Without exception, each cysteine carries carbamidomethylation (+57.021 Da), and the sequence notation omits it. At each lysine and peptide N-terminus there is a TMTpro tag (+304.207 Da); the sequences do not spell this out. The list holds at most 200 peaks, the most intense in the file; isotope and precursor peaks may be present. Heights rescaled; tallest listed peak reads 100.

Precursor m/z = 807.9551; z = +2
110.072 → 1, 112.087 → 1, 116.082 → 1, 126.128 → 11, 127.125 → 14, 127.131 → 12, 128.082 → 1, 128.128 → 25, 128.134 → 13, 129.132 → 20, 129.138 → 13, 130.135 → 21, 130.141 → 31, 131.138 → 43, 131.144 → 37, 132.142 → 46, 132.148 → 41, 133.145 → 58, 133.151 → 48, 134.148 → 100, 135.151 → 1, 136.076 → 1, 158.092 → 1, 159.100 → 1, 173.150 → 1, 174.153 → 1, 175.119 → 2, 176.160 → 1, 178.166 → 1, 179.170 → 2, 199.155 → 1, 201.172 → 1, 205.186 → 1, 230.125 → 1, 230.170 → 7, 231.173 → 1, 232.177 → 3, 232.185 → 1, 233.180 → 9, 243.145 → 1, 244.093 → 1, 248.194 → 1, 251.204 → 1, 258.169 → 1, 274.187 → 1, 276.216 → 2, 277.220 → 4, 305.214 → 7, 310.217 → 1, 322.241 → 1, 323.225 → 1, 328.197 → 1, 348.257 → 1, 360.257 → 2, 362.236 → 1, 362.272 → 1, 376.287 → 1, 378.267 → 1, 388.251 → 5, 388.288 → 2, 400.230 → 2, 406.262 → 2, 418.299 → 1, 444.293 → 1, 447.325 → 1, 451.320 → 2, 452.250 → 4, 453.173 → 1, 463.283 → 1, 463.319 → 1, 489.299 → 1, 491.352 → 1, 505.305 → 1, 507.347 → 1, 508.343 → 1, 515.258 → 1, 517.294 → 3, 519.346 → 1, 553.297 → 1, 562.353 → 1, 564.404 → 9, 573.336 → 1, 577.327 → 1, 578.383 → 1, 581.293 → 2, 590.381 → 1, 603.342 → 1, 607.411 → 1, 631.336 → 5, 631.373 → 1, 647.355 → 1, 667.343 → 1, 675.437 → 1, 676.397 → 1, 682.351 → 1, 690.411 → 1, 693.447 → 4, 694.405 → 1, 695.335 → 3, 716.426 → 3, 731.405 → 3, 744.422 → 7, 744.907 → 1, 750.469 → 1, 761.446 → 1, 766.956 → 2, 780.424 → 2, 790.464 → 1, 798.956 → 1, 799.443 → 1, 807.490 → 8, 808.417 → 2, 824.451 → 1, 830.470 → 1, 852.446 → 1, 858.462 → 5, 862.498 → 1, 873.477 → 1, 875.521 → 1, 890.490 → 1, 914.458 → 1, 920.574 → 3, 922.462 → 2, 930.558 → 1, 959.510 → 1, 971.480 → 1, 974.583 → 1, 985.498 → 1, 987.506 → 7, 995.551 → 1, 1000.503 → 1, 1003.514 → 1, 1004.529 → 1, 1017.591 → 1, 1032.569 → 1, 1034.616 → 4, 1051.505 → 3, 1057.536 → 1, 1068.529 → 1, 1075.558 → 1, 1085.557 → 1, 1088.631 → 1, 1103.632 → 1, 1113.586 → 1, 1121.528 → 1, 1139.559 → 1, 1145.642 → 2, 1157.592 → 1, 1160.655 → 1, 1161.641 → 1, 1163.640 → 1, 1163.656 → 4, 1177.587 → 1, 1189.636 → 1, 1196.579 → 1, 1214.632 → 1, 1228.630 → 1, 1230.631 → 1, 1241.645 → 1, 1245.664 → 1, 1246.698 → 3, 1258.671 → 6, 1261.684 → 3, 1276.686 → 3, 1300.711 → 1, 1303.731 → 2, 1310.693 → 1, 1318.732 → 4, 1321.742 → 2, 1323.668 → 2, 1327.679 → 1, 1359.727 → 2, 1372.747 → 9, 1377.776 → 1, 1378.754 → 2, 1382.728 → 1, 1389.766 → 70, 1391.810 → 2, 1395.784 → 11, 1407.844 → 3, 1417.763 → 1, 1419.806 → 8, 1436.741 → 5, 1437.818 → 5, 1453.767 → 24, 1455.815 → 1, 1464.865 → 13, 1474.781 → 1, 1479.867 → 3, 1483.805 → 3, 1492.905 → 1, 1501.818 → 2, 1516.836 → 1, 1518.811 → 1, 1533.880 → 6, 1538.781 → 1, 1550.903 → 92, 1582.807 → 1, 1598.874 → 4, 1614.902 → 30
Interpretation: M(ox)ENINEKI - 90%
PTMs: oxidation on M1; Formula: C57[13C]14H121N13[15N]4O22S; Theoretical neutral mass: 1613.8944 Da; Share of listed intensity explained: 61%; Bonds covered: 6 of 7; Taxon: Python bivittatus; Measured neutral mass: 1613.896 Da; Order not fixed by the main ion series: I4-N5
Peak annotations:
126.128: reporter ion
127.125: reporter ion
127.131: reporter ion
128.128: reporter ion
128.134: reporter ion
129.132: reporter ion
129.138: reporter ion
130.135: reporter ion
130.141: reporter ion
131.138: reporter ion
131.144: reporter ion
132.142: reporter ion
132.148: reporter ion
133.145: reporter ion
133.151: reporter ion
134.148: reporter ion
135.151: reporter ion
305.214: whole tag
452.250: b1
517.294: b2-CH4SO
553.297: a2
564.404: y2
581.293: b2
631.336: b3-CH4SO
667.343: a3
675.437: y3-H2O
693.447: y3
695.335: b3
744.422: b4-CH4SO
790.464: y4-NH3
798.956: parent-H2O(2+)
799.443: parent-NH3(2+)
858.462: b5-CH4SO
920.574: y5
922.462: b5
987.506: b6-CH4SO
1017.591: y6-NH3
1034.616: y6
1051.505: b6
1145.642: y7-H2O
1163.656: y7
1419.806: b7-CH4SO
1455.815: a7
1483.805: b7
1614.902: parent

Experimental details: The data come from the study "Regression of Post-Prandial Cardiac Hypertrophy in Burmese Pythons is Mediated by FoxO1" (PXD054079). The sample material stems from Python bivittatus. Conditions of this sample: material: heart ventricle tissue; mixed: pooled feeding timepoints (TMT multiplex). The enzyme used for digestion was trypsin. Spectrometer: Q Exactive HF-X. Processing: isotope clusters collapsed and converted to charge 1; other peaks left as measured.